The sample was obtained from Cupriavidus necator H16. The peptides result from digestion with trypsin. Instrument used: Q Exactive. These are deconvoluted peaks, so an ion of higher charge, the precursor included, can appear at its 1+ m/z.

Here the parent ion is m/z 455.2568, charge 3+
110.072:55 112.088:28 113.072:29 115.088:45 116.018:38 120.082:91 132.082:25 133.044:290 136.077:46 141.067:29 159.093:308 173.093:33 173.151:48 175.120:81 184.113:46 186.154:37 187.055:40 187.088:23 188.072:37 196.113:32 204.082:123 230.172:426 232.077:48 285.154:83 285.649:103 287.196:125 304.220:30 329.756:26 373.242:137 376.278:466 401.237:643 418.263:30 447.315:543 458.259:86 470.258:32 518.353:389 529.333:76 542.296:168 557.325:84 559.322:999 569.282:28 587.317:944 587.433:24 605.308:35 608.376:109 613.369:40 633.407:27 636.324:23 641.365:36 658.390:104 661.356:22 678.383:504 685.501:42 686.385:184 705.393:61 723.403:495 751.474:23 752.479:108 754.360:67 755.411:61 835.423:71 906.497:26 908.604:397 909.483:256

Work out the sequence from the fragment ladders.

Precursor m/z 455.2568, charge 3+, neutral mass 1362.749 Da.

The y series is read from the C-terminus and starts from water plus a proton (19.018):
y1 376.278: +357.260 = K(+229.16)
y2 447.315: +71.037 = A
y3 518.353: +71.038 = A
y4 678.383: +160.030 = C(+57.02)
What is left from the last y ion to MH+: 685.37 = residues left unassigned

b-ion series, N-terminus onward, starting at 1.007 (a proton):
b1 287.196: +286.189 = G with the terminal +229.16
b2 401.237: +114.041 = N
b3 587.317: +186.080 = W
b4 686.385: +99.068 = V

The peptide assignment is [+229.1629]-GNWVC[+57.0215]AAK[+229.1629], for which the calculated mass is 1362.748 Da.

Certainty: firm
Assigned peaks:
a3	559.322
b3	587.317
b2	401.237
y2	447.315
y4	678.383
y1	376.278
intact tag	230.172
y3	518.353
imm. W	159.093
imm. C(cam)	133.044
b4	686.385
a2	373.242
b1	287.196
internal C[+57.0215]A-CO	204.082
a4	658.390
internal C[+57.0215]A	232.077
y4-NH3	661.356